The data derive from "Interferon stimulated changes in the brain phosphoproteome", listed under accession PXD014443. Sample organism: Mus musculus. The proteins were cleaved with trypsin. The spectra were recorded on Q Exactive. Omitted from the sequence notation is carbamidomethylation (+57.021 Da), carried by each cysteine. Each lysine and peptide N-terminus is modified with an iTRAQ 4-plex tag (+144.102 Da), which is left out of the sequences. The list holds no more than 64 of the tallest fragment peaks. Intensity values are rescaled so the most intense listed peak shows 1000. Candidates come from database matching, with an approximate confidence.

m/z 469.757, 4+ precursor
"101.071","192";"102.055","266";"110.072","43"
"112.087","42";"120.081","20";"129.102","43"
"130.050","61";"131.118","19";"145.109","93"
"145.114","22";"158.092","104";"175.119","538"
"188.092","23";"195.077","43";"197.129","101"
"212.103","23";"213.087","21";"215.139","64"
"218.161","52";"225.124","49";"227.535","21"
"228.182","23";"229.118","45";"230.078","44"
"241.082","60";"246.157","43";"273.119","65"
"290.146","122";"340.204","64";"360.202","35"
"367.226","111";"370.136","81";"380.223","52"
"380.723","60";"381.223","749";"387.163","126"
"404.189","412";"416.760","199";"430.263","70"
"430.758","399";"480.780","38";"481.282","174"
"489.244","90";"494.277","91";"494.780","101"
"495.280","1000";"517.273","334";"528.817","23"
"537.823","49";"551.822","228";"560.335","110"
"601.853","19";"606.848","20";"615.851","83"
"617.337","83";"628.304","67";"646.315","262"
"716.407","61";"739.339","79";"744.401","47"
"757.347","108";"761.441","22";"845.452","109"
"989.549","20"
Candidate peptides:
- TNEKVELQELNDR | 99%
PTMs: only the fixed ones
Calculated mass: 1874.9941 Da
Backbone bonds with an ion: 12 of 12
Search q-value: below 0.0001
Observed mass: 1874.999 Da
Labelled peaks:
  101.071 imm(Q)
  102.055 imm(E)
  112.087 imm(R-17)
  145.109 whole tag
  158.092 y1-17
  175.119 y1
  218.161 a1
  229.118 internal-VE
  230.078 internal-ND
  246.157 b1
  273.119 y2-17
  290.146 y2
  360.202 b2
  381.223 b4^2
  387.163 y3-17
  404.189 y3
  430.758 b5^2
  489.244 b3
  495.280 b6^2
  517.273 y4
  551.822 b7^2
  606.848 b8-18^2
  615.851 b8^2
  628.304 y5-18
  646.315 y5
  757.347 y6-17
  761.441 b4
  989.549 b6